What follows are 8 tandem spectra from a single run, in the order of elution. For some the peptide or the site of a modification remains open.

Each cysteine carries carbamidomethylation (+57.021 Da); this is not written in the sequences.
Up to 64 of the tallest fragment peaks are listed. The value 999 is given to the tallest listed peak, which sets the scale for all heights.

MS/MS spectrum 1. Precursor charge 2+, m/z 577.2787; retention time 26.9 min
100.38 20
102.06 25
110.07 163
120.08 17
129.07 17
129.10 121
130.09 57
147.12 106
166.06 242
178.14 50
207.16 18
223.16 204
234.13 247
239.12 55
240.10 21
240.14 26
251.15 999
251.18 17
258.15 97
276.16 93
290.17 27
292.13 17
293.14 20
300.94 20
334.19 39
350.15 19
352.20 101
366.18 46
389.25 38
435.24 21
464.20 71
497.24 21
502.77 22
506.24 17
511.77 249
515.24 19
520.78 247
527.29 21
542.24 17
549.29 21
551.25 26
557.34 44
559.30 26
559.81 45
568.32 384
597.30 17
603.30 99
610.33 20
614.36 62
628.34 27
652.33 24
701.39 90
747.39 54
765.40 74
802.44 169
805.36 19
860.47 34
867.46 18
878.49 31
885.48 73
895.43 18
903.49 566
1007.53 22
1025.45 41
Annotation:
  506.24 y(4)+
  603.30 y(5)+
  805.36 y(7)+
  1025.45 y(9)+
  551.25 b(5)+
  102.06 imm E
Possible identities:
1) KGYSDPEMAR - probable
Precursor mass error: +16.9 ppm | Matched intensity: 4% | Backbone bonds with an ion: 4 of 9

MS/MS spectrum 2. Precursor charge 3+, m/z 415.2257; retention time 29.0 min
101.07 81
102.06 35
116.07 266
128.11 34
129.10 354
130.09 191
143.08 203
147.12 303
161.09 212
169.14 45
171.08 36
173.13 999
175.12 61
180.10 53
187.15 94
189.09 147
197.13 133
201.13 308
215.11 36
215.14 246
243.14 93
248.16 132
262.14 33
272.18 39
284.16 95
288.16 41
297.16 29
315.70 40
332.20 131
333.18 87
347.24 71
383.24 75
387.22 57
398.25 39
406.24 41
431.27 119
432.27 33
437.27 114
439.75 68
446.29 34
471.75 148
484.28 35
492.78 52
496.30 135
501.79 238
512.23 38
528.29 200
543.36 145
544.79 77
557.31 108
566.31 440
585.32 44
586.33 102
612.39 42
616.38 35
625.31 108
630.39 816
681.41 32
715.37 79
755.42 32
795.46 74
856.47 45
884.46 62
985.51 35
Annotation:
  147.12 y(1)+
  332.20 y(3)+
  431.27 y(4)+
  681.41 y(6)+
  795.46 y(7)+
  471.75 y(8)++
  528.29 y(9)++
  189.09 b(2)+
  129.10 y(1)-H2O+
  130.09 y(1)-NH3+
  439.75 y(8)-CH4SO++
  496.30 y(9)-CH4SO++
  171.08 b(2)-H2O+
  284.16 b(3)-H2O+
  161.09 a(2)+
  101.07 imm Q
Possible identities:
1) STLM[Oxidation]NHIVGQK - secure
Precursor mass error: +13.0 ppm | Matched intensity: 28% | Backbone bonds with an ion: 7 of 10

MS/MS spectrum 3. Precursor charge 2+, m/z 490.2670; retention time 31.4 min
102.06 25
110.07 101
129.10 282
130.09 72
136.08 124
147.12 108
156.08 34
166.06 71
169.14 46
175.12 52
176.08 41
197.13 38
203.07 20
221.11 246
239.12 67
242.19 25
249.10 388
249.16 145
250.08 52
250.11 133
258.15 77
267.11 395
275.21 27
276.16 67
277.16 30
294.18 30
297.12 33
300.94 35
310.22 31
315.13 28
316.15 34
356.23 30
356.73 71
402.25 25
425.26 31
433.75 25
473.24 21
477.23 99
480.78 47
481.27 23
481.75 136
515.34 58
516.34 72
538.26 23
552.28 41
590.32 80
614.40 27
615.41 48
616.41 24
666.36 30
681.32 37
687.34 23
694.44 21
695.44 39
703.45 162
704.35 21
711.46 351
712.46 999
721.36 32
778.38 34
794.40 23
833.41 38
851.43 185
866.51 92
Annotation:
  147.12 y(1)+
  276.16 y(2)+
  552.28 y(4)+
  681.32 y(5)+
  794.40 y(6)+
  851.43 y(7)+
  833.41 b(7)+
  129.10 y(1)-H2O+
  130.09 y(1)-NH3+
  258.15 y(2)-H2O+
  687.34 b(6)-NH3+
  481.75 p-NH3++
  102.06 imm E
Possible identities:
1) KGIEFEEK - probable
Precursor mass error: +17.6 ppm | Matched intensity: 19% | Backbone bonds with an ion: 6 of 7
Probable co-eluting peptide: EHPVLLNR (2+), giving y(1)+ 175.12, b(2)+ 267.11, y(3)+ 402.25, y(4)+ 515.34, y(5)+ 614.40, y(6)+ 711.46

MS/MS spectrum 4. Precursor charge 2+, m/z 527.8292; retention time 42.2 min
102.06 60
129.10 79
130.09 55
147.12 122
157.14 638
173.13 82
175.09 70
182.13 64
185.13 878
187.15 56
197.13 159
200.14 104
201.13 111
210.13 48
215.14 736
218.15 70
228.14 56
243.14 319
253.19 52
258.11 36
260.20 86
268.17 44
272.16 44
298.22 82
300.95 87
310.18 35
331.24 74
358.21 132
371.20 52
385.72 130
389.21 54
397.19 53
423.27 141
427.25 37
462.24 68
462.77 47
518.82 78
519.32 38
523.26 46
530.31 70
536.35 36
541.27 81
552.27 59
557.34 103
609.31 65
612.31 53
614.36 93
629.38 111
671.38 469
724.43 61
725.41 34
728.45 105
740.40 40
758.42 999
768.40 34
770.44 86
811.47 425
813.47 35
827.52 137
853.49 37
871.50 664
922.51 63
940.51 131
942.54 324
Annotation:
  530.31 y(4)+
  629.38 y(5)+
  728.45 y(6)+
  827.52 y(7)+
  228.14 b(2)+
  210.13 b(2)-H2O+
  310.18 b(3)-NH3+
  200.14 a(2)+
  518.82 p-H2O++
  519.32 p-NH3++
Possible identities:
1) QVVVVNLQR - probable
Precursor mass error: +13.6 ppm | Matched intensity: 8% | Backbone bonds with an ion: 4 of 8
Probable co-eluting peptide: IALSGGPELAK (2+), giving y(1)+ 147.12, b(2)+ 185.13, y(2)+ 218.15, b(3)+ 298.22, y(3)+ 331.24, y(5)+ 557.34, y(6)+ 614.36, y(7)+ 671.38, y(8)+ 758.42, y(9)+ 871.50, y(10)+ 942.54

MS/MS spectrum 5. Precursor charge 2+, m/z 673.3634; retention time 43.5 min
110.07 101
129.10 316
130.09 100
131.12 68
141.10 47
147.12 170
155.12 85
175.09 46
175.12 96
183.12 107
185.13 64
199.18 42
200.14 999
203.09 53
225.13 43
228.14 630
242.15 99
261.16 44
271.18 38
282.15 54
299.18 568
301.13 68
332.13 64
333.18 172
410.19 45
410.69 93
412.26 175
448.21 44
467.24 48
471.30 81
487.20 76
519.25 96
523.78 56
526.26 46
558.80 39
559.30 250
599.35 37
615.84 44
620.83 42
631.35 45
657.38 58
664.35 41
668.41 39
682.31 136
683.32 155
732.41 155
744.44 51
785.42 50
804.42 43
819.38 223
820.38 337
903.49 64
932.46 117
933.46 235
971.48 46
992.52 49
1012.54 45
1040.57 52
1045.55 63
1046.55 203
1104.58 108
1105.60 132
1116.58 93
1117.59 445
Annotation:
  147.12 y(1)+
  732.41 y(6)+
  1104.58 y(10)+
  242.15 b(2)+
  299.18 b(3)+
  129.10 y(1)-H2O+
  130.09 y(1)-NH3+
  668.41 y(6)-CH4SO+
  1040.57 y(10)-CH4SO+
  225.13 b(2)-NH3+
  282.15 b(3)-NH3+
  271.18 a(3)+
Possible identities:
1) IQGESVPLM[Oxidation]DIK - favoured

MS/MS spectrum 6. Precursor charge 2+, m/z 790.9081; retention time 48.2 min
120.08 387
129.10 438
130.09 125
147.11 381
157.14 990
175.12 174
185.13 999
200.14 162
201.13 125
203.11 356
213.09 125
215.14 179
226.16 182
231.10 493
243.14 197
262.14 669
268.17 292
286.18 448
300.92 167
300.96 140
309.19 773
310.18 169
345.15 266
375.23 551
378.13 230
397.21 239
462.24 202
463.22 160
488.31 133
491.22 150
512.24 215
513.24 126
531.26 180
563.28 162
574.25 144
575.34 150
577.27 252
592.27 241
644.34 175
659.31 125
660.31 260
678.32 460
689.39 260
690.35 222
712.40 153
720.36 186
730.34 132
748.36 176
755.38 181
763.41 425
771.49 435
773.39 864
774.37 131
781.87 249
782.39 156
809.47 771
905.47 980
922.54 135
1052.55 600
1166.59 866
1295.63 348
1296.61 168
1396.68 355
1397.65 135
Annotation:
  147.11 y(1)+
  262.14 y(2)+
  375.23 y(3)+
  488.31 y(4)+
  575.34 y(5)+
  689.39 y(6)+
  905.47 y(8)+
  1052.55 y(9)+
  1166.59 y(10)+
  1295.63 y(11)+
  1396.68 y(12)+
  755.38 y(13)++
  185.13 b(2)+
  286.18 b(3)+
  129.10 y(1)-H2O+
  130.09 y(1)-NH3+
  268.17 b(3)-H2O+
  397.21 b(4)-H2O+
  512.24 b(5)-NH3+
  659.31 b(6)-NH3+
  157.14 a(2)+
  782.39 p-NH3++
  201.13 SI internal
  203.11 TE-CO internal
  213.09 TE-H2O internal
  215.14 LT internal
  231.10 TE internal
  345.15 TEN internal
  120.08 imm F
Possible identities:
1) ALTENFDTNSIIDK - secure
Precursor mass error: +18.1 ppm | Matched intensity: 56% | Backbone bonds with an ion: 12 of 13

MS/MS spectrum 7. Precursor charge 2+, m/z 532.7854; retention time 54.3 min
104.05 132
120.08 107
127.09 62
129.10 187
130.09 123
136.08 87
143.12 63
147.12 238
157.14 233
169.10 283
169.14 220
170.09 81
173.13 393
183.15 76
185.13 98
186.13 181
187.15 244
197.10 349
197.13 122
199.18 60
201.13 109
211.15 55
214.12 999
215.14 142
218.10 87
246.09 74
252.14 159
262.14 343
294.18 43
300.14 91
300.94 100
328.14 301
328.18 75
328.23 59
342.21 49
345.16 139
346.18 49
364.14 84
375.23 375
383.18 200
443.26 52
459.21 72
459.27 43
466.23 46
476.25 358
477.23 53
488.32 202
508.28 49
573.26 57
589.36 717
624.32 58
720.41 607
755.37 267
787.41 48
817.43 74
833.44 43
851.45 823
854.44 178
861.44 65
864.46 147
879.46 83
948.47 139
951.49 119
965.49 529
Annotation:
  147.12 y(1)+
  262.14 y(2)+
  375.23 y(3)+
  488.32 y(4)+
  589.36 y(5)+
  720.41 y(6)+
  851.45 y(7)+
  965.49 y(8)+
  214.12 b(2)+
  345.16 b(3)+
  129.10 y(1)-H2O+
  130.09 y(1)-NH3+
  833.44 y(7)-H2O+
  948.47 y(8)-NH3+
  197.10 b(2)-NH3+
  328.14 b(3)-NH3+
  186.13 a(2)+
  187.15 TL-CO internal
  197.13 TL-H2O internal
  215.14 TL internal
  218.10 NM-CO internal
  246.09 NM internal
  328.18 MTL-H2O internal
  328.23 TLL internal
  342.21 LLD internal
  346.18 MTL internal
  364.14 MMT internal
  443.26 TLLD internal
  459.27 MTLL internal
  104.05 imm M
Possible identities:
1) VNMMTLLDK - secure
Precursor mass error: +14.7 ppm | Matched intensity: 64% | Backbone bonds with an ion: 8 of 8

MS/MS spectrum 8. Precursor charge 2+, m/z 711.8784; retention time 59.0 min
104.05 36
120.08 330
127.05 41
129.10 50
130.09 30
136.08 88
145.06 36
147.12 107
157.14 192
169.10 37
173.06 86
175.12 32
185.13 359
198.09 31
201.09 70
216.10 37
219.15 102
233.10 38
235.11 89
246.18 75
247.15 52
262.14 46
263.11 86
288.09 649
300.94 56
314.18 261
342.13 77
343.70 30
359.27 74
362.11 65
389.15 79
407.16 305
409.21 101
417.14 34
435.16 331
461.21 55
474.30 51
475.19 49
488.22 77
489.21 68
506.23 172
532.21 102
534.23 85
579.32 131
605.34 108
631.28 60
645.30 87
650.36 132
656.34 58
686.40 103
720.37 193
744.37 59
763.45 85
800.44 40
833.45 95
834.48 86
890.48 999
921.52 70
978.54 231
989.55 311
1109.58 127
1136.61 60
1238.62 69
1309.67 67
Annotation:
  147.12 y(1)+
  262.14 y(2)+
  409.21 y(3)+
  579.32 y(5)+
  650.36 y(6)+
  763.45 y(7)+
  834.48 y(8)+
  921.52 y(9)+
  978.54 y(10)+
  1109.58 y(11)+
  1238.62 y(12)+
  1309.67 y(13)+
  185.13 b(2)+
  314.18 b(3)+
  129.10 y(1)-H2O+
  130.09 y(1)-NH3+
  157.14 a(2)+
  198.09 GSA-H2O internal
  216.10 GSA internal
  389.15 AEMG internal
  104.05 imm M
  120.08 imm F
Possible identities:
1) IAEMGSALAGIFDK - secure
Precursor mass error: +13.9 ppm | Matched intensity: 33% | Backbone bonds with an ion: 12 of 13

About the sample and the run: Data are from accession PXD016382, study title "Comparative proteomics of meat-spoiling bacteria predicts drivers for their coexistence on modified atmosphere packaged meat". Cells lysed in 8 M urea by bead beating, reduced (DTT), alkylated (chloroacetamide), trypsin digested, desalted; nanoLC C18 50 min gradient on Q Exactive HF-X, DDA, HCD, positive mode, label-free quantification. Sample details: material: bacterial cells; medium: meat simulation medium; time: exponential growth phase. Proteolysis: trypsin. Data were collected with HCD fragmentation on Q Exactive HF-X.